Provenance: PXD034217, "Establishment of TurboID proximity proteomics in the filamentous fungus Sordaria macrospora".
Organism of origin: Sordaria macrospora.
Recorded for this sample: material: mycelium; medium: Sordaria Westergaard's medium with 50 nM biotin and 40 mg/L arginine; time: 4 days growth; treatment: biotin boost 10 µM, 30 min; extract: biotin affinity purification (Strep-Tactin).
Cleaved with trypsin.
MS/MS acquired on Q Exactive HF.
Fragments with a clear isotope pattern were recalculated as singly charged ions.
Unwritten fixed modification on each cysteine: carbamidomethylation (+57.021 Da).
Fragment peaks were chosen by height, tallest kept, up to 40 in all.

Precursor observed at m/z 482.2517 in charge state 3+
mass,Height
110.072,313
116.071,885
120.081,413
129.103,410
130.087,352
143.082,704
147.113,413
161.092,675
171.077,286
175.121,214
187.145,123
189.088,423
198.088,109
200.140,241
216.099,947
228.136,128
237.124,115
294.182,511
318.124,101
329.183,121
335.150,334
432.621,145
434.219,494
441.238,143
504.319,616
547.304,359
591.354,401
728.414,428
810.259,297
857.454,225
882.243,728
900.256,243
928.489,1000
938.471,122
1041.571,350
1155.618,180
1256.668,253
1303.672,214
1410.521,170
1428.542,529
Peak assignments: y1 at 147.113; y2 at 294.182; y4 at 504.319; y5 at 591.354; y6 at 728.414; y7 at 857.454; y8 at 928.489; y9 at 1041.571; y10 at 1155.618; y11 at 1256.668; b2 at 189.088; y1-H2O at 129.103; y1-NH3 at 130.087; b2-H2O at 171.077; a2 at 161.092; internal-TN-H2O at 198.088; internal-NI-CO at 200.140; internal-TN at 216.099; internal-NI at 228.136; internal-TNI at 329.183; immonium H at 110.072; immonium F at 120.081
Best hit: STTNIAEHSPLFK - secure, 99%
Chemical formula: C64H101N17O21; Precursor mass error: -1.7 ppm; Bonds covered: 10 of 12; From protein: glucokinase (SMACR_01265, A0A8S8ZXR2); Protein's organism: Sordaria macrospora; Observed mass: 1443.733 Da; Residues the ladder does not order: S1-T2, P10-L11